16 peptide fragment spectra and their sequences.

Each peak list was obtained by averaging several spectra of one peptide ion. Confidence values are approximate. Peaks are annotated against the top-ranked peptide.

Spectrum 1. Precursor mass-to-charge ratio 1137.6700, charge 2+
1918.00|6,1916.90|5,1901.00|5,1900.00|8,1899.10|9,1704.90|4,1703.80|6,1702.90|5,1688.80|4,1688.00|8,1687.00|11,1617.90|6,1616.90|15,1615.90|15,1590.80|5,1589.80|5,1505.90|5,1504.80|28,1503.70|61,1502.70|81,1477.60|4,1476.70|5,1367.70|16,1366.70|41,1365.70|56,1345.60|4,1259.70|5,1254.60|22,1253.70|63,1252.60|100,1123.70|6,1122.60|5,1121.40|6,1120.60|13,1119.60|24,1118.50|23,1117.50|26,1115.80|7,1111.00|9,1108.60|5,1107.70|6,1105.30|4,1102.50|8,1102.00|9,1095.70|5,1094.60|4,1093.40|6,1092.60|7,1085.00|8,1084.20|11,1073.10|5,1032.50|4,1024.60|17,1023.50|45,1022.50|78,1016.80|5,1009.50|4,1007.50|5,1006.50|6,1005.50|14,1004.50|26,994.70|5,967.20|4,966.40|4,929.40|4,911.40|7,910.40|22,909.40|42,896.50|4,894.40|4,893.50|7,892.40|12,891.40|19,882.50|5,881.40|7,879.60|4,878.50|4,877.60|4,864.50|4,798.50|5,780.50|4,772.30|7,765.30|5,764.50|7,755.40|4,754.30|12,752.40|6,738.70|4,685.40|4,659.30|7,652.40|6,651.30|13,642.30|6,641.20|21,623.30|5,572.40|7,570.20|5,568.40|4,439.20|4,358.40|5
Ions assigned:
685.40: y6
798.50: y7 +L
929.40: y8 +M
1252.60: y11 +IPL
1365.70: y12 +I
1502.70: y13 +H
1615.90: y14 +L
1687.00: y15 +A
1073.10: y19²⁺
659.30: b6
772.30: b7 +L
909.40: b8 +H
1022.50: b9 +I
1345.60: b12 +IPL
1476.70: b13 +M
1589.80: b14 +L
1702.90: b15 +L
1916.90: b17 +TI
439.20: b4-H2O
641.20: b6-H2O
754.30: b7-H2O
891.40: b8-H2O
1004.50: b9-H2O
1117.50: b10-H2O
1899.10: b17-H2O
881.40: a8
642.30: b6-H2O isotope
755.40: b7-H2O isotope
892.40: b8-H2O isotope
910.40: b8 isotope
1005.50: b9-H2O isotope
1023.50: b9 isotope
1118.50: b10-H2O isotope
1253.70: y11 isotope
1366.70: y12 isotope
1477.60: b13 isotope
1503.70: y13 isotope
1590.80: b14 isotope
1616.90: y14 isotope
1688.00: y15 isotope
1703.80: b15 isotope
1900.00: b17-H2O isotope
1918.00: b17 isotope
Ranked matches:
#1 ELTLMALHIIPLMLLTINPK: 0.99
Molecular formula: C106H184N24O26S2

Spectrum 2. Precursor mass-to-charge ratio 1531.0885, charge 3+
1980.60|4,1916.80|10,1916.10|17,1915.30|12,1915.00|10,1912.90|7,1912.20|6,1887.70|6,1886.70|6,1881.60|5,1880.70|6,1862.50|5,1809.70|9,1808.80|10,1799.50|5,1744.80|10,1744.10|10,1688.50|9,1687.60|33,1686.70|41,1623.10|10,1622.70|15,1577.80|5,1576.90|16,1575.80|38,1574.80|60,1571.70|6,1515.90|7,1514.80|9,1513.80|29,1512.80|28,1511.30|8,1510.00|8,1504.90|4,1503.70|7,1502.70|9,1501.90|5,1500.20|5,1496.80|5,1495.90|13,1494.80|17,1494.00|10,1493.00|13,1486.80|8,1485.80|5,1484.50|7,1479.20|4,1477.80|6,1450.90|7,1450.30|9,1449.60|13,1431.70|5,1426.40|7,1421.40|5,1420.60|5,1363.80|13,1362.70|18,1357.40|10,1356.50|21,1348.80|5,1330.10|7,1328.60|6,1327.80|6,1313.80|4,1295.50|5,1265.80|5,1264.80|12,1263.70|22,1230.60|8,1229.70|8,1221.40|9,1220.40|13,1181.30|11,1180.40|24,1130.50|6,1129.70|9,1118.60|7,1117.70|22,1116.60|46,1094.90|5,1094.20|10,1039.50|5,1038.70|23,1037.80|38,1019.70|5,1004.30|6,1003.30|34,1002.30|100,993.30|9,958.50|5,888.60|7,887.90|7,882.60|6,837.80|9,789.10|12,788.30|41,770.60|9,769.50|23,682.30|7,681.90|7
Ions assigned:
769.50: y7
882.60: y8 +L
1019.70: y9 +H
1116.60: y10 +P
1263.70: y11 +F
1362.70: y12 +V
681.90: y12²⁺
1477.80: y13 +D
1574.80: y14 +P
788.30: y14²⁺
1002.30: y18²⁺
1037.80: y19²⁺ +A
1094.20: y20²⁺ +L
1129.70: y21²⁺ +A
1180.40: y22²⁺ +T
1229.70: y23²⁺ +V
1327.80: y25²⁺ +PV
1356.50: y26²⁺ +G
1493.00: y29²⁺ +SGE
1622.70: y32²⁺ +TAS
1686.70: y34²⁺ +GA
1744.10: y35²⁺ +D
1808.80: y36²⁺ +E
1886.70: y38²⁺ +GV
1915.30: y39²⁺ +G
1220.40: b13
1880.70: b21
1500.20: b33-H2O²⁺
1449.60: b16 or y28²⁺
770.60: y7 isotope
1117.70: y10 isotope
1221.40: b13 isotope
1264.80: y11 isotope
1363.80: y12 isotope
1575.80: y14 isotope
1881.60: b21 isotope
Ranked matches:
#1 GGSDETSEGGVEDGATASSGEGPVVTALAPMTVPDVFPHLPLIAISR: 0.99
Molecular formula: C198H316N52O71S

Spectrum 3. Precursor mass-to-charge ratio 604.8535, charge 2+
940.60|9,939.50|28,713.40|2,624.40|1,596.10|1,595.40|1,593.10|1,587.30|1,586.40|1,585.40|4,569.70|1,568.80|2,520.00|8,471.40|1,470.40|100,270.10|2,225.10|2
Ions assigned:
585.40: y5
939.50: y8 +PEQ
470.40: y8²⁺
520.00: y9²⁺ +V
624.40: b6
586.40: y5 isotope
940.60: y8 isotope
Ranked matches:
#1 GLVPEQPVTLR: 0.90
Molecular formula: C54H93N15O16

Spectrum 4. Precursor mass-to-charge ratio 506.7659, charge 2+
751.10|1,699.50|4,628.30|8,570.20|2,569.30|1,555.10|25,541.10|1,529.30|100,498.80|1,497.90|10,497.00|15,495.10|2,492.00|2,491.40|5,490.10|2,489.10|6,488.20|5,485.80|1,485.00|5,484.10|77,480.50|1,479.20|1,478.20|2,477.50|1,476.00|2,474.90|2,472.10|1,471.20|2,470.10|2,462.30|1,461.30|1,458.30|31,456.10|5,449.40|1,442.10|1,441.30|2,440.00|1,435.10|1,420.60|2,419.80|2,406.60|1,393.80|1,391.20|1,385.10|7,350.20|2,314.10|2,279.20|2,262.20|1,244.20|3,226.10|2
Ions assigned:
458.30: y4
529.30: y5 +A
628.30: y6 +V
699.50: y7 +A
350.20: y7²⁺
385.10: b4
484.10: b5 +V
555.10: b6 +A
244.20: y2-H2O
441.30: y4-NH3
456.10: a5
485.00: b5 isotope
Ranked matches:
#1 C[+39.9949]GIAVAPVSR: 0.99

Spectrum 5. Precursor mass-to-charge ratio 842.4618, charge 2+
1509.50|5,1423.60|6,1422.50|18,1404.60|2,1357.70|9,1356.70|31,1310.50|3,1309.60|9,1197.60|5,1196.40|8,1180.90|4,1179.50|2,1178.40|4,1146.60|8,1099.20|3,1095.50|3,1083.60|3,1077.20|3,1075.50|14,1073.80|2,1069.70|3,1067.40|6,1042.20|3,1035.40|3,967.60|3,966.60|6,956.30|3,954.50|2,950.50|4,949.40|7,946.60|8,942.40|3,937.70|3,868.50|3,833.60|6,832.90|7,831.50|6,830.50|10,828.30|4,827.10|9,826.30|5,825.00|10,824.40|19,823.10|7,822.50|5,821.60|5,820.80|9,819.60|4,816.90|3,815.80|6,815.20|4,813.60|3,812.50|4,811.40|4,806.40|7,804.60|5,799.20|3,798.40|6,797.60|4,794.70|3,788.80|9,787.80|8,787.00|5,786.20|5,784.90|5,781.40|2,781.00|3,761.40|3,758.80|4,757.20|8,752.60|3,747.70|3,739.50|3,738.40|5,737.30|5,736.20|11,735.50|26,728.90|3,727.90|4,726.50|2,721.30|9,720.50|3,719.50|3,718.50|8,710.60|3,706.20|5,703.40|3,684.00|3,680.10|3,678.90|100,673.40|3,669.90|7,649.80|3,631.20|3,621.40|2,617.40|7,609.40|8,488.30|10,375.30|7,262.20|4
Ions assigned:
262.20: y2 +SR
375.30: y3 +L
488.30: y4 +I
617.40: y5 +E
718.50: y6 +T
946.60: y8 +DL
1075.50: y9 +E
1146.60: y10 +A
1356.70: y12 +PL
678.90: y12²⁺
735.50: y13²⁺ +L
609.40: b6
966.60: b9 +EDL
1067.40: b10 +T
1196.40: b11 +E
1309.60: b12 +I
1422.50: b13 +L
719.50: y6 isotope
967.60: b9 isotope
1197.60: b11 isotope
1310.50: b12 isotope
1357.70: y12 isotope
1423.60: b13 isotope
Ranked matches:
#1 DVLPLAEDLTEILSR: 0.99
Molecular formula: C74H126N18O26

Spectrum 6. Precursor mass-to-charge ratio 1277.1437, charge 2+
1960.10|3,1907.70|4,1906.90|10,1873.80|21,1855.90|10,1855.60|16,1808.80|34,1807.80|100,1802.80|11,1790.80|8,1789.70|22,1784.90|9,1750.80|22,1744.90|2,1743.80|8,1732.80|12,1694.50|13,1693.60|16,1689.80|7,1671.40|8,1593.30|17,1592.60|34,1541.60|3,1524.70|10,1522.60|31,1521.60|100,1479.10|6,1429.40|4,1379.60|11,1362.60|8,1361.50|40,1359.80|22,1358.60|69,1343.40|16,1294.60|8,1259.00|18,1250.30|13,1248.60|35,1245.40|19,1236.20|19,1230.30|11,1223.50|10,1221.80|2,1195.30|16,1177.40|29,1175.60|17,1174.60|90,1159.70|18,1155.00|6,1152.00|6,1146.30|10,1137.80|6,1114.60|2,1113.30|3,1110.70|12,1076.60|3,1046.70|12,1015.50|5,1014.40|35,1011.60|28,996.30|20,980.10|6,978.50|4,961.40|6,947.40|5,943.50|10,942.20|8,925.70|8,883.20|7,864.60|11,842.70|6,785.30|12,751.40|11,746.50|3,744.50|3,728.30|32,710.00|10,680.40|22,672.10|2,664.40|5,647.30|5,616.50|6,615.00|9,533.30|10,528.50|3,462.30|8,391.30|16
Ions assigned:
391.30: y3 +FPK
462.30: y4 +A
533.30: y5 +A
680.40: y6 +M[+15.9949]
751.40: y7 +A
864.60: y8 +L
1011.60: y9 +M[+15.9949]
1174.60: y10 +Y
1358.60: y12 +AI
1521.60: y13 +Y
1592.60: y14 +A
1693.60: y15 +T
1750.80: y16 +G
1807.80: y17 +G
1906.90: y18 +V
647.30: b6
746.50: b7 +V
961.40: b10 +GGT
1195.30: b12 +AY
1379.60: b14 +AI
1689.80: b16 +YM[+15.9949]
1802.80: b17 +L
1873.80: b18 +A
1732.80: y16-H2O
1789.70: y17-H2O
728.30: b7-H2O
785.30: b8-H2O
943.50: b10-H2O
1014.40: b11-H2O
1177.40: b12-H2O
1248.60: b13-H2O
1361.50: b14-H2O
1524.70: b15-H2O
1784.90: b17-H2O
1855.90: b18-H2O
1015.50: b11-H2O isotope
1175.60: y10 isotope
1362.60: b14-H2O isotope
1522.60: y13 isotope
1694.50: y15 isotope
1790.80: y17-H2O isotope
1808.80: y17 isotope
Ranked matches:
#1 ATM[+15.9949]LLTVGGTAYAIYM[+15.9949]LAM[+15.9949]AAFPK: 0.99
Molecular formula: C116H185N25O33S3

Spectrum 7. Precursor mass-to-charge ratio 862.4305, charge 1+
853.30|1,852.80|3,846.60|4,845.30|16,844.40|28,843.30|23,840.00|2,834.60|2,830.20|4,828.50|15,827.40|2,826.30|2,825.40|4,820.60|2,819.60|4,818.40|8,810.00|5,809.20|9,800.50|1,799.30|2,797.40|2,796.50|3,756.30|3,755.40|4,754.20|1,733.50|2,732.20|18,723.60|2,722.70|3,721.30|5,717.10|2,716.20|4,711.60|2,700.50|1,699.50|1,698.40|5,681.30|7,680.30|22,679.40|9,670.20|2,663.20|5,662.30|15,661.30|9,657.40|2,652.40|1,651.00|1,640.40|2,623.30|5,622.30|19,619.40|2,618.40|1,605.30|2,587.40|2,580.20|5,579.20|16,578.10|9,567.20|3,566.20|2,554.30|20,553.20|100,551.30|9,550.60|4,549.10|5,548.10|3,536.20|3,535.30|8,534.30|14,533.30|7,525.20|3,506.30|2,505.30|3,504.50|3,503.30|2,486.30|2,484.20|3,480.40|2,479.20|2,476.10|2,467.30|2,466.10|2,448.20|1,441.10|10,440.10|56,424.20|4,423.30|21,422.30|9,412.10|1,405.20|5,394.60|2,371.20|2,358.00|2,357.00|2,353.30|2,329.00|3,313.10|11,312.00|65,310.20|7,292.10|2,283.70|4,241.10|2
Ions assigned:
423.30: y3 +LYK
551.30: y4 +Q
622.30: y5 +A
312.00: b3 +E[-18.0106]EA
440.10: b4 +Q
553.20: b5 +L
844.40: prec-H2O
424.20: y3 isotope
441.10: b4 isotope
554.30: b5 isotope
623.30: y5 isotope
Ranked matches:
#1 E[-18.0106]EAQLYK: 0.99
Molecular formula: C39H59N9O13

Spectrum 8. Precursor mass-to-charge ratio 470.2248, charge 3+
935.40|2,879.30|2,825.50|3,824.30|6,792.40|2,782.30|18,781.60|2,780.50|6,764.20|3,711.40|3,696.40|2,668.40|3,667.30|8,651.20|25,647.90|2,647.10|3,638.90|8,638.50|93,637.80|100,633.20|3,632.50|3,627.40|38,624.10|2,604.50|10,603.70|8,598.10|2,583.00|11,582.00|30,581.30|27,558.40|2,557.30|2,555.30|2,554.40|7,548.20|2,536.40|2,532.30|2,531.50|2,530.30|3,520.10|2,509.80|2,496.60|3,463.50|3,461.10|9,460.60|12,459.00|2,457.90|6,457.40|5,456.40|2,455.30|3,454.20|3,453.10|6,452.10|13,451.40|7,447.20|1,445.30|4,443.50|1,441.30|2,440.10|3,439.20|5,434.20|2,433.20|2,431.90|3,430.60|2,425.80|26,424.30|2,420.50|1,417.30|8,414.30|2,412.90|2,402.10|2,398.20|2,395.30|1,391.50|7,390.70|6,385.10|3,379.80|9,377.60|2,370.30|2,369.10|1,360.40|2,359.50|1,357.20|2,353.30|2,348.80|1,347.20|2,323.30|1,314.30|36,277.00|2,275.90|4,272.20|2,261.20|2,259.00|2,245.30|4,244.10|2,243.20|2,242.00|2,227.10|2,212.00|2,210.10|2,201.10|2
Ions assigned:
417.30: y4
530.30: y5 +L
627.40: y6 +P
314.30: y6²⁺
379.80: y7²⁺ +M
445.30: y8²⁺ +M
509.80: y9²⁺ +E
651.20: b6
782.30: b7 +M
667.30: y12-H2O²⁺
633.20: b6-H2O
Ranked matches:
#1 GGEFEMMPLGVNK: 0.99
Molecular formula: C61H97N15O19S2

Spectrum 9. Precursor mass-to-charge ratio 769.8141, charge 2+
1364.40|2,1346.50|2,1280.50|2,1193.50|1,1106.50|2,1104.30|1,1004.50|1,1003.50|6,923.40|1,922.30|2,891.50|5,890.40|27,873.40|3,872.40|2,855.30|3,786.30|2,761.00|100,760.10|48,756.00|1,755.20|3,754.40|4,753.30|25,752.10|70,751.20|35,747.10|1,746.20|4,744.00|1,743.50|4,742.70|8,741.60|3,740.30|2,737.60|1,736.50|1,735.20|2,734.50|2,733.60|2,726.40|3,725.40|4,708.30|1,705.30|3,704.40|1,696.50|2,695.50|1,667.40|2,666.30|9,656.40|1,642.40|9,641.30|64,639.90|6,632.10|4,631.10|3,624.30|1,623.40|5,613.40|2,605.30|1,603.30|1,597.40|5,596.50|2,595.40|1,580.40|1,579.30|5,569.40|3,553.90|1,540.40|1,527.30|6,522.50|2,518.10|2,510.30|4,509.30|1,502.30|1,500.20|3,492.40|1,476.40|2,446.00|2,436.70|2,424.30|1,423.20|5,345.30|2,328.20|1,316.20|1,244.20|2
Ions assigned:
476.40: y4
579.30: y5 +C
666.30: y6 +S
753.30: y7 +S
890.40: y8 +H
1003.50: y9 +I
1106.50: y10 +C
597.40: y11²⁺ +S
705.30: y13²⁺ +ES
518.10: b5-H2O
855.30: b8-H2O
1346.50: b13-H2O
761.00: prec-H2O²⁺
580.40: y5 isotope
667.40: y6 isotope
754.40: y7 isotope
891.50: y8 isotope
1004.50: y9 isotope
Ranked matches:
#1 EESSCIHSSCTAER: 0.99
Molecular formula: C58H95N19O26S2

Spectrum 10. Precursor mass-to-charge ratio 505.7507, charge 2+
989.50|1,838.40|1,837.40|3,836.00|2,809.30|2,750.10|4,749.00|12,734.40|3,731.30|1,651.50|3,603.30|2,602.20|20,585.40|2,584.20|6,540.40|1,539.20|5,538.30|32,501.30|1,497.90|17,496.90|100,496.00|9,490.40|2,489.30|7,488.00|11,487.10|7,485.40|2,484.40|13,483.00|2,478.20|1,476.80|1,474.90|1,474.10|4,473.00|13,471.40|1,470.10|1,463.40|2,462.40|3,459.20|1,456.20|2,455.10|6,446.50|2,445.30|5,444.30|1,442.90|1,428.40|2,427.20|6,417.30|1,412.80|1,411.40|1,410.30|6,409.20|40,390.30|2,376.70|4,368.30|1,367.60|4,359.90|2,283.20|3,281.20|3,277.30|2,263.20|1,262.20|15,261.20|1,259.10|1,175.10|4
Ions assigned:
175.10: y1 +R
262.20: y2 +S
409.20: y3 +F
538.30: y4 +E
651.50: y5 +L
376.70: y6²⁺ +T
473.00: b4
602.20: b5 +E
734.40: y6-H2O
455.10: b4-H2O
584.20: b5-H2O
445.30: a4
496.90: prec-H2O²⁺
410.30: y3 isotope
456.20: b4-H2O isotope
474.10: b4 isotope
539.20: y4 isotope
603.30: b5 isotope
Ranked matches:
#1 E[-18.0106]FTLEFSR: 0.99
Molecular formula: C47H67N11O14

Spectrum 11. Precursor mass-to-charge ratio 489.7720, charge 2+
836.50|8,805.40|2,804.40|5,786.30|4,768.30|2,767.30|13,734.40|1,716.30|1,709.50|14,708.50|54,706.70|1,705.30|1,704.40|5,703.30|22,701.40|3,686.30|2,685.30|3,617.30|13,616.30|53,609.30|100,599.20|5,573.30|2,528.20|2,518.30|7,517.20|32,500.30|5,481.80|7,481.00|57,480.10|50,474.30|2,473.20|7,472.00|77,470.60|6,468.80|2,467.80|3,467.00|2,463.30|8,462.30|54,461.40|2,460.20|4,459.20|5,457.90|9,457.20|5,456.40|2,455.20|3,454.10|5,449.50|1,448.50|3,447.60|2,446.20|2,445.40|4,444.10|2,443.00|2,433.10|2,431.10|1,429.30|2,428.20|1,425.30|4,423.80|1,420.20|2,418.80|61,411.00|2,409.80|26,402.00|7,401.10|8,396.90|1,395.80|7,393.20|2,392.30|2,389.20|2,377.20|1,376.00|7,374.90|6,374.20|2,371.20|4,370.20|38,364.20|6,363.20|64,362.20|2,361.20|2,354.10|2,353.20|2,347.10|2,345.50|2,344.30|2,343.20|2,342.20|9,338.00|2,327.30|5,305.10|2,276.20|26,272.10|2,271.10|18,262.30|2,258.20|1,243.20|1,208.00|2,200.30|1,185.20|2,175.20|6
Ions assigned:
175.20: y1 +R
276.20: y2 +T
363.20: y3 +S
462.30: y4 +V
609.30: y5 +F
708.50: y6 +V
836.50: y7 +Q
418.80: y7²⁺
271.10: b3 +AAQ
370.20: b4 +V
517.20: b5 +F
616.30: b6 +V
703.30: b7 +S
804.40: b8 +T
409.80: y7-H2O²⁺
500.30: b5-NH3
685.30: b7-H2O
342.20: a4
481.00: prec-H2O²⁺
364.20: y3 isotope
371.20: b4 isotope
463.30: y4 isotope
518.30: b5 isotope
617.30: b6 isotope
704.40: b7 isotope
709.50: y6 isotope
805.40: b8 isotope
Ranked matches:
#1 AAQVFVSTR: 0.99
Molecular formula: C43H71N13O13

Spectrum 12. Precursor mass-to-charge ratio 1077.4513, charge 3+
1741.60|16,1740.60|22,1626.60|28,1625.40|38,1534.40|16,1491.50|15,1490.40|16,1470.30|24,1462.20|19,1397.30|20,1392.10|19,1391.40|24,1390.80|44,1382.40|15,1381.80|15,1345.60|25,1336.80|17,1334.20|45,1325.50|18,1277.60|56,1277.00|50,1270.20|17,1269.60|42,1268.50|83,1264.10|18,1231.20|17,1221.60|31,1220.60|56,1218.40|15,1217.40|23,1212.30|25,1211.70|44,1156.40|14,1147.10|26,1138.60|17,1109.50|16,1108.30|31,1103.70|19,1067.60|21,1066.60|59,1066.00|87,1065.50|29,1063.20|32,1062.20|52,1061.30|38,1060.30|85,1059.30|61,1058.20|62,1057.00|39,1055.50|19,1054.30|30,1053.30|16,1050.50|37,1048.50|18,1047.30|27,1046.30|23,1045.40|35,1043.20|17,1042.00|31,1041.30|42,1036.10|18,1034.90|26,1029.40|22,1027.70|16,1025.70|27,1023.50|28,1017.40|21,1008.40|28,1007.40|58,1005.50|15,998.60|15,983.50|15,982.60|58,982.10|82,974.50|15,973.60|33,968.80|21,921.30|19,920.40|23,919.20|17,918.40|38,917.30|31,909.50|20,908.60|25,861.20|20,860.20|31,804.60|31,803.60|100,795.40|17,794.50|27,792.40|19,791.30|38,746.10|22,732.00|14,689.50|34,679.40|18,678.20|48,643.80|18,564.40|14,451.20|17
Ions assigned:
451.20: y4
678.20: y6 +NL
791.30: y7 +I
920.40: y8 +E
1007.40: y9 +S
1108.30: y10 +T
1268.50: y11 +C[+57.0215]
1740.60: y15
1045.40: b9
1217.40: b11 +TA
803.60: b14²⁺ +C[+57.0215]ID
860.20: b15²⁺ +N
917.30: b16²⁺ +N
982.10: b17²⁺ +E
1062.20: b18²⁺ +C[+57.0215]
1156.40: b20²⁺ +TS
1220.60: b21²⁺ +E
1277.00: b22²⁺ +I
1334.20: b23²⁺ +N
1390.80: b24²⁺ +L
792.40: y7 isotope
1008.40: y9 isotope
1046.30: b9 isotope
1109.50: y10 isotope
1218.40: b11 isotope
1269.60: y11 isotope
1741.60: y15 isotope
Ranked matches:
#1 C[+39.9949]PPGFTQHHTAC[+57.0215]IDNNEC[+57.0215]TSEINLC[+57.0215]GSK: 0.99

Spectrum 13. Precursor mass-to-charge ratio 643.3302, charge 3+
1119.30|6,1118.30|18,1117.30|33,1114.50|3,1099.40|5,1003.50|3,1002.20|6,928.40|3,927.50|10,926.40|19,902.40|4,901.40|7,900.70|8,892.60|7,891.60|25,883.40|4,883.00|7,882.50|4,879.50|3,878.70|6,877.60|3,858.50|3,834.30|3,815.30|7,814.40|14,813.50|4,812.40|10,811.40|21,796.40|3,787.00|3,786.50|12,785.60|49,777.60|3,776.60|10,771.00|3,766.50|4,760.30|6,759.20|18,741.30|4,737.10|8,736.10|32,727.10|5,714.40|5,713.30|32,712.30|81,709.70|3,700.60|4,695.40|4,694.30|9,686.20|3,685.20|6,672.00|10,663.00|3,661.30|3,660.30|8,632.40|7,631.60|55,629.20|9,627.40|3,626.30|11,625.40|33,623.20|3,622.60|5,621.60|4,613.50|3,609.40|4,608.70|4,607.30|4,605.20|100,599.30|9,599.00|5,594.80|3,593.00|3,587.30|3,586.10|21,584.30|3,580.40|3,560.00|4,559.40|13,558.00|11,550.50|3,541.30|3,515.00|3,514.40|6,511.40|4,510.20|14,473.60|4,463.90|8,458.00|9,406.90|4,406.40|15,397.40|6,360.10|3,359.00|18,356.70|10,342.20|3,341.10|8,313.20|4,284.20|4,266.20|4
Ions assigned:
284.20: y2 +HK
510.20: y4 +LL
625.40: y5 +D
712.30: y6 +S
356.70: y6²⁺
811.40: y7 +V
406.40: y7²⁺
926.40: y8 +D
1114.50: y10 +ST
558.00: y10²⁺
672.00: y12²⁺ +VE
736.10: y13²⁺ +K
785.60: y14²⁺ +V
605.20: y16³⁺ +GW
359.00: b3 +DGW
458.00: b4 +V
685.20: b6 +KV
814.40: b7 +E
901.40: b8 +S
1117.30: b10 +TD
559.40: b10²⁺
891.60: b16²⁺
694.30: y6-H2O
586.10: b5 or y15³⁺
360.10: b3 isotope
511.40: y4 isotope
626.30: y5 isotope
686.20: b6 isotope
695.40: y6-H2O isotope
713.30: y6 isotope
812.40: y7 isotope
815.30: b7 isotope
902.40: b8 isotope
927.50: y8 isotope
1118.30: b10 isotope
Ranked matches:
#1 DGWVKVESTDVSDLLHK: 0.99
Molecular formula: C85H134N22O29

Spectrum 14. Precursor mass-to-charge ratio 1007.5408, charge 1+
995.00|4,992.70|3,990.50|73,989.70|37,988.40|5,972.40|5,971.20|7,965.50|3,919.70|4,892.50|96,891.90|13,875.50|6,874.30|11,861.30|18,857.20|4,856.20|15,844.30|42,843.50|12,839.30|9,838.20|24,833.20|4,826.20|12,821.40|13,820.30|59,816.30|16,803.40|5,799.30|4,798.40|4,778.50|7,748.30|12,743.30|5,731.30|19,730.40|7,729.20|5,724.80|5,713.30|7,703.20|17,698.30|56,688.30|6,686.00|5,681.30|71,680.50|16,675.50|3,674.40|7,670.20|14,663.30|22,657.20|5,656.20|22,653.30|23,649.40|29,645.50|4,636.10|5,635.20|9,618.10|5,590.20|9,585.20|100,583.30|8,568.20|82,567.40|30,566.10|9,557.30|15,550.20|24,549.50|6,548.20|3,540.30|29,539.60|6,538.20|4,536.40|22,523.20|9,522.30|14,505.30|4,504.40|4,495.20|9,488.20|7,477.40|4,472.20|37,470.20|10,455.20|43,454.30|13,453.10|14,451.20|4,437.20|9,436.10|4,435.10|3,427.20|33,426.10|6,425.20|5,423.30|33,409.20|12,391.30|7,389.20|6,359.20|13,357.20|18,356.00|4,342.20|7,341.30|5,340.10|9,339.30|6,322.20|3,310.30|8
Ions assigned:
423.30: y3 +IYK
536.40: y4 +L
649.40: y5 +L
892.50: y7 +NE
359.20: b3 +DNE
472.20: b4 +L
585.20: b5 +L
698.30: b6 +I
861.30: b7 +Y
567.40: b5-H2O
843.50: b7-H2O
557.30: a5
989.70: prec-H2O
990.50: prec-NH3
Ranked matches:
#1 DNELLIYK: 0.99
Molecular formula: C46H74N10O15

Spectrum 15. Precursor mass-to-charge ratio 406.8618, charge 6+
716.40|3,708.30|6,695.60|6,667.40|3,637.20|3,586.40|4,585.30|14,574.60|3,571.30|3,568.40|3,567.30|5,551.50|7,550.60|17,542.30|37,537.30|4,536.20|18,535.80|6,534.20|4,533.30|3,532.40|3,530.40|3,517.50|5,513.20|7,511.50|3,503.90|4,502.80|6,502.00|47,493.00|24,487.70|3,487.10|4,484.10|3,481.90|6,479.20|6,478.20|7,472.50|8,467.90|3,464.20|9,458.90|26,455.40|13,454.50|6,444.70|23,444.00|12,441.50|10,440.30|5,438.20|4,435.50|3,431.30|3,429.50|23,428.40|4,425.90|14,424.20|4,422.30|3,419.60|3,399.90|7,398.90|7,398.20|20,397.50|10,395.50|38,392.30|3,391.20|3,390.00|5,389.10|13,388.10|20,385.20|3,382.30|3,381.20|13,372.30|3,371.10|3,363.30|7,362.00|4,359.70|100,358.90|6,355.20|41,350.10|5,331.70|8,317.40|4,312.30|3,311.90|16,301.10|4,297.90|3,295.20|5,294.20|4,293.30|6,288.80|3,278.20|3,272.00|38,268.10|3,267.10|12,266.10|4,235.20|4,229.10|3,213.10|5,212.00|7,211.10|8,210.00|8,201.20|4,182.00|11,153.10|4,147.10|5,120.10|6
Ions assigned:
147.10: y1 +K
381.20: y3 +PH
585.30: y5 +GF
716.40: y6 +M
395.50: y10³⁺
441.50: y11³⁺ +H
295.20: b2 +FF
533.30: b4 +TH
444.70: b7²⁺ +EPQ
502.00: b8²⁺ +D
464.20: b11³⁺ +IHH
542.30: b13³⁺ +FS
382.30: y3 isotope
586.40: y5 isotope
Ranked matches:
#1 FFTHEPQDIHHFSPMGFPHK: 0.99
Molecular formula: C115H154N30O28S

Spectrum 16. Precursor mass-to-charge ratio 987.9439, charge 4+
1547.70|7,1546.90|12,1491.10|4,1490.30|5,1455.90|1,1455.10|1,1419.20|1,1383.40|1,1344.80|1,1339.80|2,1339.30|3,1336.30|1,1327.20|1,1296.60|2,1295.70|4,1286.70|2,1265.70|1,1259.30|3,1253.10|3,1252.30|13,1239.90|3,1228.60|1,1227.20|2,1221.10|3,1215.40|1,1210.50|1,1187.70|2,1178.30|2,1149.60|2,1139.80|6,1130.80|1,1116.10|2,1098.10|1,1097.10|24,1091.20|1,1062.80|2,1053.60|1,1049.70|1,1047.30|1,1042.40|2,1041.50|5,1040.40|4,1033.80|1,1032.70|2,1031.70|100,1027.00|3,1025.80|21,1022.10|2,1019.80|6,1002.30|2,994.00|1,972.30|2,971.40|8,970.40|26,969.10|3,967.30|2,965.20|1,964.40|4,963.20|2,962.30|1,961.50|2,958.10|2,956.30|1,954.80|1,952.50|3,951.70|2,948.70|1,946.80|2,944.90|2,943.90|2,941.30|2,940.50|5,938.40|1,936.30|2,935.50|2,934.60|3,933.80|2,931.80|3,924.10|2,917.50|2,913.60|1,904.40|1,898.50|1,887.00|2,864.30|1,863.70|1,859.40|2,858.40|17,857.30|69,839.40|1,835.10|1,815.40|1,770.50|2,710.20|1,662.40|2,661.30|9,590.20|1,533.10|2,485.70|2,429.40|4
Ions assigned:
661.30: y7
857.30: y9 +PV
429.40: y9²⁺
970.40: y10 +L
1041.50: y11 +A
1040.40: b11
1187.70: b26²⁺
1252.30: b27²⁺ +E
1295.70: b28²⁺ +S
1339.30: b29²⁺ +S
1490.30: b32²⁺ +C[+57.0215]AA
1546.90: b33²⁺ +L
1031.70: b33³⁺
952.50: y10-H2O
1097.10: y23-H2O²⁺ or b35³⁺
662.40: y7 isotope
858.40: y9 isotope
971.40: y10 isotope
1042.40: y11 isotope
Ranked matches:
#1 ADAHLESSSAAPTEGAGEGGEAGAHLESSC[+57.0215]AALPVGADEGGR: 0.98
Molecular formula: C159H250N50O66S

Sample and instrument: Organism: Rattus norvegicus. Spectra were acquired by CID fragmentation. Low-resolution MS/MS; allow 0.5 m/z on fragment masses.